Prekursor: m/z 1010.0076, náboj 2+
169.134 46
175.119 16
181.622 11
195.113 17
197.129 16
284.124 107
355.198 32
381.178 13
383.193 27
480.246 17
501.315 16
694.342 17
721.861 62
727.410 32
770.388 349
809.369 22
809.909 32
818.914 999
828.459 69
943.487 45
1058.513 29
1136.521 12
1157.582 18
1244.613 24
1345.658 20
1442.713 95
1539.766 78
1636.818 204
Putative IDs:
1) ADPVPPPTSVDDTPEVLNR	near certain
Modified residues: none; Elemental formula: C87H139N23O32; Calculated mass: 2017.9956 Da; Backbone bonds with an ion: 13 of 18; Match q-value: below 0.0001; Organism: Cricetulus griseus; Measured neutral mass: 2018.001 Da
Peak assignments:
- y1 +R, 175.12
- y4 +VLN, 501.32
- y6 +PE, 727.41
- y7 +T, 828.46
- y8 +D, 943.49
- y9 +D, 1058.51
- y10 +V, 1157.58
- y11 +S, 1244.61
- y12 +T, 1345.66
- y13 +P, 1442.71
- y13²⁺, 721.86
- y14 +P, 1539.77
- y14²⁺, 770.39
- y15 +P, 1636.82
- y15²⁺, 818.91
- b3 +ADP, 284.12
- b4 +V, 383.19
- b5 +P, 480.25
- y15-H2O²⁺, 809.91
- a4, 355.20
- PV-CO internal, 169.13
- PP internal, 195.11
- PV internal, 197.13

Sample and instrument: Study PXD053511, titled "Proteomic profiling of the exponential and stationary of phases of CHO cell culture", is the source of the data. Sample: Cricetulus griseus. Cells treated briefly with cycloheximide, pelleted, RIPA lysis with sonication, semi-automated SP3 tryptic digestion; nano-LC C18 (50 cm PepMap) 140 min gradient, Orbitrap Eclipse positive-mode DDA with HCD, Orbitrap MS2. Sample conditions: strain: CHO-K1GS (non-antibody producing); material: cell pellet; medium: CD FortiCHO with 4 mM L-glutamine; treatment: cycloheximide before harvest; dose: 100 µg/ml for 5 min; time: 96 h (exponential phase). Digestion of the proteins employed trypsin. MS/MS on Orbitrap Eclipse, fragmentation by HCD.